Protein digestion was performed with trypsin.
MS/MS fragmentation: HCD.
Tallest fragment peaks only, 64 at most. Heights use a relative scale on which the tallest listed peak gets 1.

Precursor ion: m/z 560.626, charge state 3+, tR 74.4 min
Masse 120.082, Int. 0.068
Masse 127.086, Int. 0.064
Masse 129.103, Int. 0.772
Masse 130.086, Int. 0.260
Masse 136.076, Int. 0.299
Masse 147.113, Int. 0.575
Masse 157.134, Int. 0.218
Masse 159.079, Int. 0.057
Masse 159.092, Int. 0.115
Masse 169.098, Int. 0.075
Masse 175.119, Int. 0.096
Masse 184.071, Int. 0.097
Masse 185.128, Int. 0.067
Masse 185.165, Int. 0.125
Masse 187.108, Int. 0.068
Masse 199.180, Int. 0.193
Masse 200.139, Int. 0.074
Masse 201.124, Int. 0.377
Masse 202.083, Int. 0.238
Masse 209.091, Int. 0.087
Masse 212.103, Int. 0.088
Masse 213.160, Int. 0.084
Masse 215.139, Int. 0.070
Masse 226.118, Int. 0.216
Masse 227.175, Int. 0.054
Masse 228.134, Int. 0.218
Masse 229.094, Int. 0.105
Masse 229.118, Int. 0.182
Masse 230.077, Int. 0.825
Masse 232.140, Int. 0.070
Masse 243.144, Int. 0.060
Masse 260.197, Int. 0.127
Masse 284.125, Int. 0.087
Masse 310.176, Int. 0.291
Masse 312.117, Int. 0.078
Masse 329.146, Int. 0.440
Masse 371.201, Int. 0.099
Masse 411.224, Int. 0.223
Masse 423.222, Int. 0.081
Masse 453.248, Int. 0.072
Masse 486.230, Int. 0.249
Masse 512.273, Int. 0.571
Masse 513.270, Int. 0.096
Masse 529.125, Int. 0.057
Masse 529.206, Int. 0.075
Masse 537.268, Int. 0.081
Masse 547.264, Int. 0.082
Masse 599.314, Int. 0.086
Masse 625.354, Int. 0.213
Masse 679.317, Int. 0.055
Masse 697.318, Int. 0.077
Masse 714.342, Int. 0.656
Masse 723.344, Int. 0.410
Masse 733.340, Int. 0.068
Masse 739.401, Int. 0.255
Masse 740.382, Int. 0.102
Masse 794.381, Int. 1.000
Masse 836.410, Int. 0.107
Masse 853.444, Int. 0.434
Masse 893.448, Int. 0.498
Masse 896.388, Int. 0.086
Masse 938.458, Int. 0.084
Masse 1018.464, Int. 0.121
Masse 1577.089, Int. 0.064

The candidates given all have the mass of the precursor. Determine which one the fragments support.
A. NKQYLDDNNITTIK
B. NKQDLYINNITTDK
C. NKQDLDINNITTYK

Answer: C
Matched b and y ions by option: 4 for A, 5 for B and 12 for C.

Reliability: high, 99%
Annotated peaks: 129.103 is y1-H2O; 714.342 is b6; 147.113 is y1; 512.273 is y4; 853.444 is y7; 136.076 is imm Y; 310.176 is y2; 130.086 is y1-NH3; 739.401 is y6; 486.230 is b4; 411.224 is y3; 226.118 is b2-NH3; 625.354 is y5; 836.410 is y7-NH3; 371.201 is b3; 599.314 is b5; 697.318 is b6-NH3; 243.144 is b2